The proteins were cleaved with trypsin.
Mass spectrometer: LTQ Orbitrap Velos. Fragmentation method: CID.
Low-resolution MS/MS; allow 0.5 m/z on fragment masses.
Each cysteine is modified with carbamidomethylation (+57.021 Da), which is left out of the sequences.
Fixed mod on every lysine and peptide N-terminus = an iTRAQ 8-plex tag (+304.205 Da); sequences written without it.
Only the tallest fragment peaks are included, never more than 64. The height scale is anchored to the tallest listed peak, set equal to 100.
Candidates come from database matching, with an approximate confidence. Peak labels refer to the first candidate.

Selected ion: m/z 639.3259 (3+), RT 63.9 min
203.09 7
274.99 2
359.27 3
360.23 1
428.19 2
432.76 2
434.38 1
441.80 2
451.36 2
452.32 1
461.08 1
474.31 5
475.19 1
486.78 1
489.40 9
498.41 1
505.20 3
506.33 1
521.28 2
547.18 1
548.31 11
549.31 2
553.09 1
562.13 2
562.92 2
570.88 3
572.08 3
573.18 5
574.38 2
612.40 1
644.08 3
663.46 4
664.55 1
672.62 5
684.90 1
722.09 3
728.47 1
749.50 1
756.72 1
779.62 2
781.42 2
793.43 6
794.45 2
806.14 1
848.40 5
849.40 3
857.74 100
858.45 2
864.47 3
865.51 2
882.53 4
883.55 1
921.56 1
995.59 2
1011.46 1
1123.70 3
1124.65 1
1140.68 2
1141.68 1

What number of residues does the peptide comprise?
The peptide has 14 residues.

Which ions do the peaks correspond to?
y(2) (203.09), y(3) (359.27), y(4) (474.31), y(4) iso1 (475.19), b(6)-H2O++ (489.40), b(2) (505.20), b(2) iso1 (506.33), b(8)++ (644.08), b(9)-H2O++ (663.46), b(9)++ (672.62), b(10)++ (722.09), b(4) (781.42), y(7) (793.43), y(7) iso1 (794.45), b(12)++ (857.74), b(5)-H2O (864.47), b(5)-H2O iso1 (865.51), b(5) (882.53), b(5) iso1 (883.55), b(7) (1123.70), b(7) iso1 (1124.65)

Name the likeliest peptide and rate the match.
AEEFTLQYGVDRPS
Certainty: 99%

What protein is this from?
Ubiquitin/ISG15-conjugating enzyme E2 L6 (Ube2l6, Q4V8J2, Rattus norvegicus), residues 140 to 153.

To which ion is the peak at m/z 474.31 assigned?
The peak at m/z 474.31 belongs to y(4), i.e. the last 4 residues (DRPS), charge 1+.

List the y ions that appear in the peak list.
y2, y3, y4 and y7.

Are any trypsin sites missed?
No missed cleavages.